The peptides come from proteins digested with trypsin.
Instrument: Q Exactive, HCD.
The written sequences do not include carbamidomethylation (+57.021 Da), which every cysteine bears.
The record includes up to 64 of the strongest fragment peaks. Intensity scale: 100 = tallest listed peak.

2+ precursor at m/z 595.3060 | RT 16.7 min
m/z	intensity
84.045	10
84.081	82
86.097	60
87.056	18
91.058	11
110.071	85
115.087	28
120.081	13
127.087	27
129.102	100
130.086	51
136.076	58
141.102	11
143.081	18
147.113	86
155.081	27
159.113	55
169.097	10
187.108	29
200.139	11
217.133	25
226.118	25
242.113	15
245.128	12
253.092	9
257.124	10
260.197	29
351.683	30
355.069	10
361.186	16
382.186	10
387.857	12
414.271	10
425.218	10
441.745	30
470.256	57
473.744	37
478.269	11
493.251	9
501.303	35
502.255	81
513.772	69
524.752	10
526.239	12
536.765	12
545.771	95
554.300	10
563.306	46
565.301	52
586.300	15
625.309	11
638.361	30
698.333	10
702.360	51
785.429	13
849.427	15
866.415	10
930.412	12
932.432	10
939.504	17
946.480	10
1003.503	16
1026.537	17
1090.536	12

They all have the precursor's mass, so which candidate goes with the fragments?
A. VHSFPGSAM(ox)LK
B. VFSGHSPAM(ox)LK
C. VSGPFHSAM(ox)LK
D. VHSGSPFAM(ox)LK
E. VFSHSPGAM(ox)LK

Option C: VSGPFHSAM(ox)LK. b and y ions matched in the spectrum: 8 for A, 6 for B, 17 for C, 6 for D and 6 for E.

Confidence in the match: secure, 99%
Ions assigned:
84.081 imm. K-NH3
86.097 imm. L/I
110.071 imm. H
120.081 imm. F
127.087 internal GP-CO
129.102 y1-H2O
130.086 y1-NH3
147.113 y1
155.081 internal GP
159.113 a2
169.097 b2-H2O
187.108 b2
217.133 internal PF-CO
226.118 b3-H2O
242.113 internal SGP
245.128 internal PF
260.197 y2
351.683 y6^2
382.186 internal PFH
414.271 y4-CH4SO
425.218 y7^2
441.745 y8-CH4SO^2
470.256 y9-CH4SO^2
473.744 y8^2
478.269 y4
493.251 y9-H2O^2
501.303 y5-CH4SO
502.255 y9^2
513.772 y10-CH4SO^2
536.765 y10-H2O^2
545.771 y10^2
563.306 parent-CH4SO^2
565.301 y5
586.300 parent-H2O^2
625.309 b6
638.361 y6-CH4SO
702.360 y6
785.429 y7-CH4SO
849.427 y7
866.415 b9-CH4SO
930.412 b9
939.504 y9-CH4SO
946.480 y8
1003.503 y9
1026.537 y10-CH4SO
1090.536 y10